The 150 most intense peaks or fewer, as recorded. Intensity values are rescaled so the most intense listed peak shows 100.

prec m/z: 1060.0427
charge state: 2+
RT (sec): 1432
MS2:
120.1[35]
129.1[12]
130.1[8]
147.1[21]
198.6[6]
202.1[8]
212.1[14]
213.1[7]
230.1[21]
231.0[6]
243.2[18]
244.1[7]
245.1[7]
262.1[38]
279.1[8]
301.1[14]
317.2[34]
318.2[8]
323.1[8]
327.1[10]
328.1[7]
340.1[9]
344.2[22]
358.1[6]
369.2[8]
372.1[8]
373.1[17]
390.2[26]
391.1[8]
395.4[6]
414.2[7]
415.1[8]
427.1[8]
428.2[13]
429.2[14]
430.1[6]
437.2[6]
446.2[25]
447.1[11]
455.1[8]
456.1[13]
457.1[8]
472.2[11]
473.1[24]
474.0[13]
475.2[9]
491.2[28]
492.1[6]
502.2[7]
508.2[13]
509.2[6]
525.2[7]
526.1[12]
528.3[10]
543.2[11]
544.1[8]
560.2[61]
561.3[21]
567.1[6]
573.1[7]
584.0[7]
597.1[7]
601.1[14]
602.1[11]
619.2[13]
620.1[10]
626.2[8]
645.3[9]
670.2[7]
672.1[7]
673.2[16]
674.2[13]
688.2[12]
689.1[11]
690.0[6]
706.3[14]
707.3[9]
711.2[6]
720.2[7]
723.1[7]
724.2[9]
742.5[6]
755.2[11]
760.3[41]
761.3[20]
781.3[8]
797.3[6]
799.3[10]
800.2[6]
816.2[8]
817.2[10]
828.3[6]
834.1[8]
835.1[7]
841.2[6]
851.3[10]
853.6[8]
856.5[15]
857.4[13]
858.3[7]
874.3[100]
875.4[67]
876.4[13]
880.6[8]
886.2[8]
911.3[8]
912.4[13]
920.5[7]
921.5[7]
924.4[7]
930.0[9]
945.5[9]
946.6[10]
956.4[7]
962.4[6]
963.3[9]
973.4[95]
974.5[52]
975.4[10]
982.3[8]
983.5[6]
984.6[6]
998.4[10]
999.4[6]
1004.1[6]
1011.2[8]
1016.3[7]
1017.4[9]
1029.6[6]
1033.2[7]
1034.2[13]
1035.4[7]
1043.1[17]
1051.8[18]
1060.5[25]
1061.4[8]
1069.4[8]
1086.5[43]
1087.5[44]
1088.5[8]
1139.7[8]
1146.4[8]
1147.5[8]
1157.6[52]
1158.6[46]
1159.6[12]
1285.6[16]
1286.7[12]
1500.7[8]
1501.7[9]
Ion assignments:
  129.1 y1-H2O
  147.1 y1
  262.1 b2
  317.2 y3
  372.1 b3-H2O
  373.1 b3-NH3
  390.2 b3
  391.1 b3 iso1
  428.2 y4-H2O
  446.2 y4
  473.1 b4-H2O
  491.2 b4
  492.1 b4 iso1
  543.2 y5-NH3
  560.2 y5
  561.3 y5 iso1
  601.1 b5-H2O
  619.2 b5
  673.2 y6
  688.2 b6-H2O
  706.3 b6
  707.3 b6 iso1
  760.3 y7
  761.3 y7 iso1
  816.2 b7-H2O
  817.2 b7-NH3
  874.3 y8
  875.4 y8 iso1
  956.4 y9-NH3
  962.4 b8
  973.4 y9
  974.5 y9 iso1
  1016.3 b9-NH3
  1086.5 y10
  1146.4 b10
  1157.6 y11
  1158.6 y11 iso1
  1285.6 y12
  1286.7 y12 iso1
  1500.7 y14
Hits:
  FNQTQSQQALVNSINEGIK | very strong
Theoretical neutral mass: 2118.0705 Da
Precursor mass error: +0.1 ppm
Share of listed intensity explained: 49%
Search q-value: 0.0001
Source protein: E3 ubiquitin-protein ligase RING1 (Sce, Q9VB08)
Location: 126-144
Species: Drosophila melanogaster
Measured neutral mass: 2118.071 Da
Order not fixed by the main ion series: F1-N2, G17-I18

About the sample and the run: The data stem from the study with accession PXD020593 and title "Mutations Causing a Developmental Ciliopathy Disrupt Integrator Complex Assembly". Species listed for the study: Drosophila melanogaster and Homo sapiens. Experimental condition: strain: S2. Peptides were generated by digestion with trypsin. Mass spectrometer: Orbitrap Fusion. Fragment m/z values are accurate only to about 0.5.